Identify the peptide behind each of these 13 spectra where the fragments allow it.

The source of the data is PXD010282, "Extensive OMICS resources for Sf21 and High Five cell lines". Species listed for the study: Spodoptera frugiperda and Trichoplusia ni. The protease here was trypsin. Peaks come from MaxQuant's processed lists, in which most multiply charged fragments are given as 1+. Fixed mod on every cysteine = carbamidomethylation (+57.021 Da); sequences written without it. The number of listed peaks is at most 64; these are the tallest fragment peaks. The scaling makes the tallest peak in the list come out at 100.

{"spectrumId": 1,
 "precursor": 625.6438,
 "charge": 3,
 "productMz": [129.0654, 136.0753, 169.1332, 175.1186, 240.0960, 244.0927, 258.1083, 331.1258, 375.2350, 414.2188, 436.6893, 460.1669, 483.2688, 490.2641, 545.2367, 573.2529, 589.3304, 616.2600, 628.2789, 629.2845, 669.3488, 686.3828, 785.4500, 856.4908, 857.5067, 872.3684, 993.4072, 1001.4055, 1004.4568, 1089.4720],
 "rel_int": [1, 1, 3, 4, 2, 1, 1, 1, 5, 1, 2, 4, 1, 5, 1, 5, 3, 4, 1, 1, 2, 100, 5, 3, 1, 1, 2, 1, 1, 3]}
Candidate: TDNEISTEQAVPVDSLR via the M+1 peak (0.99)
Mods: none
Calculated mass: 1872.9065 Da
Bond coverage: 10 of 16
Neutral mass: 1873.910 Da (M+1 peak)
Fragment annotation: y6 (686.38), y3 (375.24), y7 (785.45), y4 (490.26), b5 (573.25), b4 (460.17), y1 (175.12), y5 (589.33), y8 (856.49), b10 (1089.47), internal EQ-H2O (240.10), y6-NH3 (669.35), b8-H2O (872.37), internal EQ (258.11), internal NE (244.09), b9-NH3 (1001.41), b3 (331.13)

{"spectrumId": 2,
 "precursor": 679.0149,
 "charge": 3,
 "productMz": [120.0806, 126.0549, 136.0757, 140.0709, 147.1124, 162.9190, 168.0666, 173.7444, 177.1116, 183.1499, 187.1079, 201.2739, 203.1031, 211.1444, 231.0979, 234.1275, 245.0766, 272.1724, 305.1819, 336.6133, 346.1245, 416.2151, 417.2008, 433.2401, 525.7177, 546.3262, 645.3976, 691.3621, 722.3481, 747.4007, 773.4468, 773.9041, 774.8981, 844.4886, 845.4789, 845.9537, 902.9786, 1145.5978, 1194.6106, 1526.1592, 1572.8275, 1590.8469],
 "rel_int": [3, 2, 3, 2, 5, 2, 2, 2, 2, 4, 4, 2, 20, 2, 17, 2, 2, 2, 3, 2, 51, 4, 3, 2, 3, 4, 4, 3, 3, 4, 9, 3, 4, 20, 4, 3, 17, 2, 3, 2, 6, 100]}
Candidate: TEDVPLGEQTVAQVLQSAK plus a sodium ion in place of a proton (+21.982 Da), site not determined (0.90)
Neutral mass: 2034.023 Da
Fragment annotation: y15 (1590.85), b3 (346.12), y8 (844.49), a2 (203.10), b2 (231.10), y17 2+ (902.98), y7 (773.45), y15-H2O (1572.83), y1 (147.11), y6 (645.40), internal PL-CO (183.15), y14 2+ (747.40), y5 (546.33), y4-NH3 (416.22), y3 (305.18), y4 (433.24), internal PL (211.14), internal ED (245.08)

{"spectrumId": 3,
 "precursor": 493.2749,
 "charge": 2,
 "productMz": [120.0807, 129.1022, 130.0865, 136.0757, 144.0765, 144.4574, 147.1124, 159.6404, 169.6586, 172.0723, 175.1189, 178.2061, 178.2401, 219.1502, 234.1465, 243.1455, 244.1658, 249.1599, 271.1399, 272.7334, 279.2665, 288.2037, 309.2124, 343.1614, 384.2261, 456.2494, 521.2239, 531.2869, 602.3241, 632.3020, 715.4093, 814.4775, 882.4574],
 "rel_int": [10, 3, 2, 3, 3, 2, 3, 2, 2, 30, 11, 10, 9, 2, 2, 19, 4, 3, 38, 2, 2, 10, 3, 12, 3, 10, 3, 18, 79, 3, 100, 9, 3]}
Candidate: [+43.0058]-GAVLANELR (0.85); else other (0.15)
Mods: carbamylation on the N-terminus
Calculated mass: 984.5352 Da
Bond coverage: 6 of 8
Neutral mass: 984.535 Da
Fragment annotation: y6 (715.41), y5 (602.32), b3 (271.14), b2 (172.07), a3 (243.15), y4 (531.29), y1 (175.12), y2 (288.20), y7 (814.48), a2 (144.08), b4 (384.23)

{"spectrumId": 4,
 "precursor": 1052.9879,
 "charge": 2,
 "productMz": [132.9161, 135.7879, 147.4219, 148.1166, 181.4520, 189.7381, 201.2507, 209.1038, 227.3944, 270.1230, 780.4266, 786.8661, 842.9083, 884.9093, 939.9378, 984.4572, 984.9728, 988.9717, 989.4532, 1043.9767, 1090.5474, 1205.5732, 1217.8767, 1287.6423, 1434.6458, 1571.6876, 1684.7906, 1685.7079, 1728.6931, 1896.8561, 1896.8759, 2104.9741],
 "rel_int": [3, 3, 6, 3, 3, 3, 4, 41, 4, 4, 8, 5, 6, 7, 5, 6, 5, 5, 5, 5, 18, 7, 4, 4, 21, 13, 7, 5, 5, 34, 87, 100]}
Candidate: no confident match
Neutral mass: 2103.961 Da

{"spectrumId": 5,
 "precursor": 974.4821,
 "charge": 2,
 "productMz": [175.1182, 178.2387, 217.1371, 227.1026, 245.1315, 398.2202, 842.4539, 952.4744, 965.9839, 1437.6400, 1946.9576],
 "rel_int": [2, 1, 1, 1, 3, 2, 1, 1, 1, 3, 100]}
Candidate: LMVINRDEEQWWTAR via the M+1 peak (0.60); else other (0.40)
Neutral mass: 1946.950 Da (M+1 peak)
Fragment annotation: precursor (1946.96), b2 (245.13), y1 (175.12), a2 (217.14), b7 (842.45)

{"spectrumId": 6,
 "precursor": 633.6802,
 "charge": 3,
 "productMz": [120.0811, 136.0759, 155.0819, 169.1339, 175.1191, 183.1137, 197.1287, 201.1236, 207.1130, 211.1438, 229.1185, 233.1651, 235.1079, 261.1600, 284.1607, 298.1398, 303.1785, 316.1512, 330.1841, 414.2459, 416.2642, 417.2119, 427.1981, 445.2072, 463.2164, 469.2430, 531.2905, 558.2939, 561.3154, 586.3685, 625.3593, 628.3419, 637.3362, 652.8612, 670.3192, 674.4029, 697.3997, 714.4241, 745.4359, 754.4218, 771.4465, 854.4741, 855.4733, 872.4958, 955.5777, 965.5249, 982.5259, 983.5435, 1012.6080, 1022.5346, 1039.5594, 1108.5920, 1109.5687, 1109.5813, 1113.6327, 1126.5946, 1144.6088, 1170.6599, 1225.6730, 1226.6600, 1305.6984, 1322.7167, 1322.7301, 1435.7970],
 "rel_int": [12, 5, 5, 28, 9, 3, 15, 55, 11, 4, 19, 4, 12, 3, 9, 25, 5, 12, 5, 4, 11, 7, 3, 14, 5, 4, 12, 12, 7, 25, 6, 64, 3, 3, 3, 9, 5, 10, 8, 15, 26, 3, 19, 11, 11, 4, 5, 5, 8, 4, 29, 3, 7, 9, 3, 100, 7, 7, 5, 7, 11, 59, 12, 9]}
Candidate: LDSVLQ[+0.9840]LSSVNLPGGELR via the M+1 peak (0.70); else other (0.30)
Neutral mass: 1898.019 Da (M+1 peak)
Fragment annotation: y6 (628.34), a2 (201.12), b3-H2O (298.14), b2 (229.12), y8 (855.47), b3 (316.15), y5 (531.29), y1 (175.12)

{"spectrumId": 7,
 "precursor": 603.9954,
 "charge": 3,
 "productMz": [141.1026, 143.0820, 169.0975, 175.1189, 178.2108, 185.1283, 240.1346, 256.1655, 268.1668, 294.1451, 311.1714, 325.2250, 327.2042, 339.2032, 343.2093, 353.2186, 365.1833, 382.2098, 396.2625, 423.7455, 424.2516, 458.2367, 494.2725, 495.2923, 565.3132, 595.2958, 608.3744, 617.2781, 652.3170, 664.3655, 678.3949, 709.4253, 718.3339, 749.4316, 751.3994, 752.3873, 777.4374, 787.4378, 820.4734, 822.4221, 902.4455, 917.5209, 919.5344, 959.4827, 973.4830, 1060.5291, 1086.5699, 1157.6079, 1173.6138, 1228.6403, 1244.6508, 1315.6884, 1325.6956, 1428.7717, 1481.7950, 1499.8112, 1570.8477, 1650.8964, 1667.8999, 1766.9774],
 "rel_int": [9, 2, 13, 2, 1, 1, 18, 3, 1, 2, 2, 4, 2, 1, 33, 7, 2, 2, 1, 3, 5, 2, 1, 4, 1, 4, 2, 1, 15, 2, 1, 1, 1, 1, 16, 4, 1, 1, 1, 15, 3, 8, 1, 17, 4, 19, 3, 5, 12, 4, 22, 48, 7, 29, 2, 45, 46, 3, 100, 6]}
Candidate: [+43.0058]-VPAALAALTHAVGHDPAR (0.70); else other (0.30)
Neutral mass: 1808.964 Da
Fragment annotation: y17 (1667.90), y13 (1315.69), y16 (1570.85), y15 (1499.81), y3 (343.21), y14 (1428.77), y12 (1244.65), y10 (1060.53), b2 (240.13), y9 (959.48), y8 (822.42), y6 (652.32), internal PA (169.10), y11 (1173.61), internal PA-CO (141.10), internal PAAL (353.22), b5 (495.29), y5 (595.30), internal AAL (256.17), y15-H2O (1481.80), y1 (175.12), b1 (143.08), b3 (311.17), y4 (458.24), internal AALA (327.20), b4 (382.21), internal AL (185.13)

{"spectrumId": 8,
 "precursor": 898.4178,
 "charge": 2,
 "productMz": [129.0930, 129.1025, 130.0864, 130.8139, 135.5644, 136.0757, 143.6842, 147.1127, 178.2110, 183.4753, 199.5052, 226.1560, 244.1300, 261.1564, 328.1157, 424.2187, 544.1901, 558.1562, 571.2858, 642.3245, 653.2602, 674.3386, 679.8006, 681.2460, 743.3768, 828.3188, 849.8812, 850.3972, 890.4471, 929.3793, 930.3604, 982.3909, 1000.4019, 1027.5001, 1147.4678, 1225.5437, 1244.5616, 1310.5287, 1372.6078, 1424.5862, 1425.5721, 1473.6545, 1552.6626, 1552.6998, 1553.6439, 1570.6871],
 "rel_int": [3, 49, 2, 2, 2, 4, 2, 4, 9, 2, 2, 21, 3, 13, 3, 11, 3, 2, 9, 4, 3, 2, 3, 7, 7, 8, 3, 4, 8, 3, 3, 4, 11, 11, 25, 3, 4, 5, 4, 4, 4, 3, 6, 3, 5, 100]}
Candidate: PKPDDTDHFTAFYNK (0.99)
Mods: none
Calculated mass: 1794.8213 Da
Bond coverage: 12 of 14
Neutral mass: 1794.821 Da
Fragment annotation: y13 (1570.69), y1-H2O (129.10), b2 (226.16), y2 (261.16), y8 (1027.50), y3 (424.22), y4 (571.29), y7 (890.45), internal PDDTDH (681.25), y6 (743.38), y13-H2O (1552.66), y13-NH3 (1553.64), y5 (642.32), b12 (1372.61), y1 (147.11), Y immonium (136.08), internal PDDTD (544.19), y14 2+ (849.88), b11 (1225.54), y2-NH3 (244.13), internal PDD (328.12), y12 (1473.65), y11 2+ (679.80), y1-NH3 (130.09)

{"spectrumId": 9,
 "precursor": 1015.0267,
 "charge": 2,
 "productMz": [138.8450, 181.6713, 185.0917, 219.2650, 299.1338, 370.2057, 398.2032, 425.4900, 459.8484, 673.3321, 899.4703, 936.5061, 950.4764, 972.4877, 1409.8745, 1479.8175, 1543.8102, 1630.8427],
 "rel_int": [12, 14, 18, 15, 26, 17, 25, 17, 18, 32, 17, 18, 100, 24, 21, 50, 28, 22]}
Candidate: SPNVSPINSPVSLQNSLM[+15.9949]K via the M+1 peak (0.50); else other (0.50)
Neutral mass: 2028.039 Da (M+1 peak)
Fragment annotation: y14-CH4SO (1479.82), y14 (1543.81), b3 (299.13), b4 (398.20), y15 (1630.84), b2 (185.09), a4 (370.21)

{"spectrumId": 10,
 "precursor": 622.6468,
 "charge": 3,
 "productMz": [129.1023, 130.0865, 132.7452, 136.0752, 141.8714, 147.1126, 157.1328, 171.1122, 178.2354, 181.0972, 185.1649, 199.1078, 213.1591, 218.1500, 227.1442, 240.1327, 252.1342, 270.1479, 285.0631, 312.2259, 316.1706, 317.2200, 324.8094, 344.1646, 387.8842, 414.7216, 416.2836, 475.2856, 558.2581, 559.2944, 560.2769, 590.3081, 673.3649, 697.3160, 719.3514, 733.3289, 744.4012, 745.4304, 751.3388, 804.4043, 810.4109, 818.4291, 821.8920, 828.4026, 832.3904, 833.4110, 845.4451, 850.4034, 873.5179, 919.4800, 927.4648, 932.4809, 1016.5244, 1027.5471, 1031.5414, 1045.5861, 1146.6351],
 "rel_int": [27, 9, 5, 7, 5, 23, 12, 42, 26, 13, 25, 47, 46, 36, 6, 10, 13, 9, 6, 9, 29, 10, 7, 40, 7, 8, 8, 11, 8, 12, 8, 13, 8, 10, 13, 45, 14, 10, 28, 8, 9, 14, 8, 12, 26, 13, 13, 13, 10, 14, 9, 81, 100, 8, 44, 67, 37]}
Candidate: HPLNSDSVPTVEN[+0.9840]NLTK (0.85); else HPLNSDSVPTVENN[+0.9840]LTK (0.10)
Positional isomers that this scan does not fully resolve.
Mods: deamidation on N13
Calculated mass: 1864.9167 Da
Bond coverage: 8 of 16
Neutral mass: 1864.919 Da
Fragment annotation, taking the likeliest candidate: y9 (1016.52), b7-H2O (733.33), b7 (751.34), y1-H2O (129.10), b8-H2O (832.39), y1 (147.11), y7 (818.43), y8 (919.48), b8 (850.40), y6 (719.35), y5 (590.31), y4 (475.29), y1-NH3 (130.09)

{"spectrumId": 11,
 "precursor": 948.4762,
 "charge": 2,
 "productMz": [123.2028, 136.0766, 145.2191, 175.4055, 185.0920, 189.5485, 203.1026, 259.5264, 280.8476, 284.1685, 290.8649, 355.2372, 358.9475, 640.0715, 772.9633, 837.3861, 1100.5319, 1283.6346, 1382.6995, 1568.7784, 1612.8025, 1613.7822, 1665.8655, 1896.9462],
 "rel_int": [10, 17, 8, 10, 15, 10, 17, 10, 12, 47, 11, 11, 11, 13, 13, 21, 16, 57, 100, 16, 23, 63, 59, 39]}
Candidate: TEPSVVAIVYPFTADHK + a sodium ion in place of a proton (+21.982 Da) (site open) (0.40); else other (0.60)
Neutral mass: 1894.938 Da
Fragment annotation: y12 (1382.70), y15 (1665.87), y11 (1283.63), y2 (284.17), b15 (1612.80), y7 (837.39), a2 (203.10), Y immonium (136.08), y14 (1568.78), internal PS (185.09)

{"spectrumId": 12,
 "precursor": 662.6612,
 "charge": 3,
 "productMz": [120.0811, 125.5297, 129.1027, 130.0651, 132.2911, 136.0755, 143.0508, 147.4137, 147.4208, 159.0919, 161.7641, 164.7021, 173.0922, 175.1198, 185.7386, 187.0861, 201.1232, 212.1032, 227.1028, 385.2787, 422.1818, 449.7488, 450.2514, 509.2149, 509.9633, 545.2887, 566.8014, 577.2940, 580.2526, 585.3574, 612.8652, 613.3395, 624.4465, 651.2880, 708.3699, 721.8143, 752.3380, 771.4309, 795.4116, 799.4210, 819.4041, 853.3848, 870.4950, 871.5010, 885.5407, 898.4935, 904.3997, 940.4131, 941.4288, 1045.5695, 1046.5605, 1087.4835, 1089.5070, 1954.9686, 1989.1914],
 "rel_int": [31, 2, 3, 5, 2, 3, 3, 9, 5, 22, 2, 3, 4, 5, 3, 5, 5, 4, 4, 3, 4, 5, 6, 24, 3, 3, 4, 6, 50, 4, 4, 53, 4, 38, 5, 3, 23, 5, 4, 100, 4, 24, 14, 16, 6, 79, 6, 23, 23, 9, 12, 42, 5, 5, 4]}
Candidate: RTVAGGAWVFSTTAASSCR via the M+1 peak (0.99)
Mods: only the fixed ones
Calculated mass: 1983.9585 Da
Bond coverage: 11 of 18
Neutral mass: 1984.962 Da (M+1 peak)
Fragment annotation: b8 (799.42), b9 (898.49), b7 (613.34), y5 (580.25), y10 (1087.48), y6 (651.29), F immonium (120.08), y8 (853.38), y4 (509.21), y9 (940.41), y7 (752.34), W immonium (159.09), a9 isotope (871.50), a9 (870.50), b10 (1045.57), b9 2+ isotope (450.25), a8 (771.43), y1 (175.12), b9 2+ (449.75), internal TV (201.12), y3 (422.18), b11 2+ (566.80), internal TA (173.09)

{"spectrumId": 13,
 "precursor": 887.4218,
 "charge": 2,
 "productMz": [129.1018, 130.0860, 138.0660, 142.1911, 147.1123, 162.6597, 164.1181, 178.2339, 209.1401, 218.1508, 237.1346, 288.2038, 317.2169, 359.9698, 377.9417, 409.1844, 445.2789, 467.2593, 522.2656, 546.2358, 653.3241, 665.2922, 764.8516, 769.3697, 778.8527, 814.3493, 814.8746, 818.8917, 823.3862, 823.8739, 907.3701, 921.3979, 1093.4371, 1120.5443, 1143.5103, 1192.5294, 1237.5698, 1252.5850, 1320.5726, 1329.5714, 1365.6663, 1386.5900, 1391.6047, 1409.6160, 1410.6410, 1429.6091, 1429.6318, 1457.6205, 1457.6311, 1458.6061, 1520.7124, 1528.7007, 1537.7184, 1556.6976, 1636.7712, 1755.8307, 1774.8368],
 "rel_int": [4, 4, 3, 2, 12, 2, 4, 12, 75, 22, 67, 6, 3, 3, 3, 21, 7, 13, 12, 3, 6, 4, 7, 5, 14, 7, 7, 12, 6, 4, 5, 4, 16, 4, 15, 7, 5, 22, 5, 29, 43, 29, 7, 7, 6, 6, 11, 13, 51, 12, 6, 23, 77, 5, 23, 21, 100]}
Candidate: HVGDLGNIEADADGAVAK + a sodium ion in place of a proton (+21.982 Da) (site open) (0.90)
Neutral mass: 1772.829 Da
Fragment annotation: y16 (1537.72), a2 (209.14), b2 (237.13), b15 (1457.63), y14 (1365.67), b14 (1386.59), b13 (1329.57), y17 (1636.77), a16 (1528.70), y2 (218.15), y13 (1252.59), b4 (409.18), b11 (1143.51), b16 2+ (778.85), y1 (147.11), y17 2+ (818.89), b5 (522.27), a15 (1429.63), y5 (445.28), y16-NH3 (1520.71), b16 (1556.70), y16 2+ (769.37), y1-NH3 (130.09), b13 2+ (665.29), y1-H2O (129.10), y3 (317.22)